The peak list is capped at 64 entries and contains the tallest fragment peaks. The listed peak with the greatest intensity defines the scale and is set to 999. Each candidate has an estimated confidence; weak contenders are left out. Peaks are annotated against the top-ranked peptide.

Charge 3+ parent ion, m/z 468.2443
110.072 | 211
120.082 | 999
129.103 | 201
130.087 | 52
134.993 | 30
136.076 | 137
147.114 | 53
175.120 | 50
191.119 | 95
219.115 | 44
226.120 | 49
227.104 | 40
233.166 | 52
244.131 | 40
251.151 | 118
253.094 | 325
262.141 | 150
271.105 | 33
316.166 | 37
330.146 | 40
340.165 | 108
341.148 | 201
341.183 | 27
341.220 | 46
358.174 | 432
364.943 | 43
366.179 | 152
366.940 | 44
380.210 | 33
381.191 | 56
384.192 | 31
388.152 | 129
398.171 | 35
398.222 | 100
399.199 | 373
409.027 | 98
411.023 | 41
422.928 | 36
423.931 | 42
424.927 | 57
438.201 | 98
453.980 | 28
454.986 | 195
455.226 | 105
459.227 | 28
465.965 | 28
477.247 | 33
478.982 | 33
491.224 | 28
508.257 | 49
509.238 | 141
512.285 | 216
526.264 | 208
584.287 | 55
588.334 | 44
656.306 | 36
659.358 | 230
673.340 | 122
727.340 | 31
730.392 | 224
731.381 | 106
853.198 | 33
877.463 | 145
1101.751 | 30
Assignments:
* 110.072 = H immonium
* 120.082 = F immonium
* 129.103 = y1-H2O
* 130.087 = y1-NH3
* 147.114 = y1
* 219.115 = b4-H2O++
* 226.120 = b2-H2O
* 227.104 = b2-NH3
* 244.131 = b2
* 251.151 = internal-LH
* 253.094 = internal-HD
* 262.141 = y2
* 316.166 = internal-PAF
* 340.165 = b3-H2O
* 341.148 = b3-NH3
* 358.174 = b3
* 366.179 = internal-LHD
* 381.191 = y3-H2O
* 398.171 = internal-DNPA
* 398.222 = internal-FLH
* 399.199 = y3
* 438.201 = b4-NH3
* 455.226 = b4
* 508.257 = b5-H2O
* 509.238 = b5-NH3
* 512.285 = y4
* 526.264 = b5
* 656.306 = b6-NH3
* 659.358 = y5
* 673.340 = b6
* 727.340 = b7-NH3
* 730.392 = y6
* 877.463 = y7
Top candidate: KDNPAFAFLHDK (confidence 0.99)
Modifications: none
Chemical formula: C65H95N17O18
Matched intensity: 76%
Precursor neutral mass: 1401.711 Da
Order not fixed by the main ion series: K1-D2

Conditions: The sample derives from Homo sapiens. The fragmentation method was HCD.